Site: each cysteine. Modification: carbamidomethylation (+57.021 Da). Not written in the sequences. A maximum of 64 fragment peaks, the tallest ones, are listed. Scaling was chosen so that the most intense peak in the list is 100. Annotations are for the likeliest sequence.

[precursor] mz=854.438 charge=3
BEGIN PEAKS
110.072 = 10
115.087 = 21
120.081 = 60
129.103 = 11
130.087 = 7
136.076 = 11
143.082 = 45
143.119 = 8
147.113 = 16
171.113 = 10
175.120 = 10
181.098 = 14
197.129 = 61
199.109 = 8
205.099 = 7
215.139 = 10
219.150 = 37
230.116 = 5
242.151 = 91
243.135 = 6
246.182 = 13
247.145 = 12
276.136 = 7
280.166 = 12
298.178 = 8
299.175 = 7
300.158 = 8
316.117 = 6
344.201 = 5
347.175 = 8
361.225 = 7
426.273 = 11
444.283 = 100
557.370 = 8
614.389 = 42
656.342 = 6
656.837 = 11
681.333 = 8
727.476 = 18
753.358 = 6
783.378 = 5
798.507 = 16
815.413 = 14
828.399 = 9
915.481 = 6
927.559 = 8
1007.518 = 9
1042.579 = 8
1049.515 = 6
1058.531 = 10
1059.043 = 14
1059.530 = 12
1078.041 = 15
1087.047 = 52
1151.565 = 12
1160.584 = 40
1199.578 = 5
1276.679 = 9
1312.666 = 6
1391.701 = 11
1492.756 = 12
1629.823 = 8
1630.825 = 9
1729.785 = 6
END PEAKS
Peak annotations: y1 +K = 147.11; y2 +V = 246.18; y4 +PT = 444.28; y5 +L = 557.37; y6 +G = 614.39; y7 +L = 727.48; y8 +A = 798.51; y9 +E = 927.56; y10 +D = 1042.58; y12 +SF = 1276.68; y13 +N(+0.98) = 1391.70; y14 +T = 1492.76; y15 +H = 1629.82; y15^2 = 815.41; y17^2 +SL = 915.48; y20^2 +GTQ = 1058.53; y21^2 +G = 1087.05; y22^2 +F = 1160.58; b2 +AA = 143.08; b3 +V = 242.15; b21^2 = 1059.53; y1-H2O = 129.10; y1-NH3 = 130.09; y4-H2O = 426.27; y20-H2O^2 = 1049.52; y21-H2O^2 = 1078.04; y22-H2O^2 = 1151.57; b24-NH3^2 = 1199.58; a2 = 115.09; internal AV-CO = 143.12; internal AV = 171.11; internal PT-H2O = 181.10; internal PT = 199.11; internal FG = 205.10; internal VF-CO = 219.15; internal TQ = 230.12; internal VF = 247.15; internal PTV-H2O = 280.17; internal PTV = 298.18; internal DEA = 316.12; imm. H = 110.07; imm. F = 120.08; y15+i = 1630.83
Putative peptide: AAVFGGTQSLHTN(+0.98)SFDEALGLPTVK
Confidence: confident, 99%
Modifications: deamidation on N13; Molecular formula: C114H177N29O38; Calculated mass: 2560.2809 Da; Matched intensity: 79%; Cleavages seen: 18 of 24; Neutral mass: 2560.292 Da

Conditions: The sample was sourced from Homo sapiens. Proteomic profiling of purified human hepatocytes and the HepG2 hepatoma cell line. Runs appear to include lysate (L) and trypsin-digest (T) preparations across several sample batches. Sample details: method: Q Exactive, LC-MS/MS. Fragmentation was carried out by HCD.